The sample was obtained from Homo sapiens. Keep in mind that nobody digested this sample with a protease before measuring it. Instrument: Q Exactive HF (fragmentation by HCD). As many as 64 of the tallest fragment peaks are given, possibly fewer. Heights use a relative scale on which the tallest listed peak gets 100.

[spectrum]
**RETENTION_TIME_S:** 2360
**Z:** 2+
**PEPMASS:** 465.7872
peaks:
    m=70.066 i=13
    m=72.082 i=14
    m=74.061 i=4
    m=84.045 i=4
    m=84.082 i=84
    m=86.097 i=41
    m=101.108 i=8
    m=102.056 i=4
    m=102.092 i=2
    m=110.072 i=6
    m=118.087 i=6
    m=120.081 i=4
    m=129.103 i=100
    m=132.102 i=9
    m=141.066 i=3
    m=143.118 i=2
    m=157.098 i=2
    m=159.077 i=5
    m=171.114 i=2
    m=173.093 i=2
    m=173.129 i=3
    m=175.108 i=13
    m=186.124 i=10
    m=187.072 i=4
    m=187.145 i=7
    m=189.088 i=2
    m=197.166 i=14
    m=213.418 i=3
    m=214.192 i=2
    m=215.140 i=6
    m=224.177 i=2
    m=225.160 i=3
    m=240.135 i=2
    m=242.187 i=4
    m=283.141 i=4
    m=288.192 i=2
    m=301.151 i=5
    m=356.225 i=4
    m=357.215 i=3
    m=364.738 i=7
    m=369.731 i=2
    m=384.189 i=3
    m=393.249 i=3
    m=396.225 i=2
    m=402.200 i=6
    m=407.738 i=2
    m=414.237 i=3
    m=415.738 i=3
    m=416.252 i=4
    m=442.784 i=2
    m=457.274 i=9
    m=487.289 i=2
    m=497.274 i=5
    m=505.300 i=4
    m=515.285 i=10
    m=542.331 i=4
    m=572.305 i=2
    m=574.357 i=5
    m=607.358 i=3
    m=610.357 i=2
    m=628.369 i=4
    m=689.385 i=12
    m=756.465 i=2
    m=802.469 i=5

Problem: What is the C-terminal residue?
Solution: Valine, V.

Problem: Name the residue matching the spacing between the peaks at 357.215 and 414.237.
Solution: A difference of 57.022 is observed; it matches glycine (G), residue mass 57.021.

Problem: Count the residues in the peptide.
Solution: It has 9 residues.

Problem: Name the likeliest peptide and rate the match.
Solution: KIDGKTIGV
How sure: high, 99%

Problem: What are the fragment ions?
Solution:
- immonium K-NH3, 84.082
- immonium L/I, 86.097
- immonium V, 72.082
- y2, 175.108
- y7, 689.385
- precursor-NH3(2+), 457.274
- a1, 101.108
- y1, 118.087
- internal DGKT, 402.200
- y8, 802.469
- internal DGK, 301.151
- y6, 574.357
- b5, 542.331
- b2, 242.187
- immonium T, 74.061
- b4, 414.237
- b2-NH3, 225.160
- b3, 357.215
- b2-H2O, 224.177
- a2, 214.192
- y2-H2O, 157.098
- b4-H2O, 396.225
- b7-H2O(2+), 369.731
- y3, 288.192
- b7, 756.465

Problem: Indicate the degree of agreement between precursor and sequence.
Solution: Since the calculated m/z is 465.7846, the error works out to +5.7 ppm.